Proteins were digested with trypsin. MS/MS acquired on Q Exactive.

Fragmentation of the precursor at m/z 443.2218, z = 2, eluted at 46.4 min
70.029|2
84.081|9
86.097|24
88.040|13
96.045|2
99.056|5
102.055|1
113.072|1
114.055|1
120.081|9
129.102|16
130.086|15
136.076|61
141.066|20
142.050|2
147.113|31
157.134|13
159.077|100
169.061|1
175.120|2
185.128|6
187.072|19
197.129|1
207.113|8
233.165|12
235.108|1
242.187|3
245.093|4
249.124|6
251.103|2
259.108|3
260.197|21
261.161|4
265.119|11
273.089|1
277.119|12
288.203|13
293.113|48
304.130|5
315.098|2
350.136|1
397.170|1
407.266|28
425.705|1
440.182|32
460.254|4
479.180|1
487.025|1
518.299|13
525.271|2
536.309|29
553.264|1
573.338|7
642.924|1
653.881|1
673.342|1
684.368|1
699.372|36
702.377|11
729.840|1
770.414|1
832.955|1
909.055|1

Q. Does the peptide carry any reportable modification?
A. No.

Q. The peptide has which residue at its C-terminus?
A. That is lysine (K).

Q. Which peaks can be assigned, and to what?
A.
147.11	y1 +K
260.20	y2 +I
407.27	y3 +F
536.31	y4 +E
699.37	y5 +Y
770.41	y6 +A
187.07	b2 +DA
350.14	b3 +Y
479.18	b4 +E
129.10	y1-H2O
130.09	y1-NH3
242.19	y2-H2O
518.30	y4-H2O
169.06	b2-H2O
88.04	a1
159.08	a2
207.11	internal AY-CO
233.17	internal FI-CO
235.11	internal AY
249.12	internal EF-CO
259.11	internal EF-H2O
261.16	internal FI
265.12	internal YE-CO
277.12	internal EF
293.11	internal YE
440.18	internal YEF
553.26	internal YEFI
84.08	imm. K-NH3
86.10	imm. L/I
102.06	imm. E
120.08	imm. F
136.08	imm. Y

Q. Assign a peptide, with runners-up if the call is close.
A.
1. DAYEFIK 99%

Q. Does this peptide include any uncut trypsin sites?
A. No.

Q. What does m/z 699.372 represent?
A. Ion: y5. m/z: 699.372. Corresponds to the last 5 residues (YEFIK), charge 1+.

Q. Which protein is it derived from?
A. Acyl carrier protein (acpP, A0A0B7GWF3, Treponema phagedenis), residues 68 to 74 (shared; other genes: 1).

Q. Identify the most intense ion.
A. That peak, m/z 159.077, is a2: the first 2 residues (DA), charge 1+, minus CO.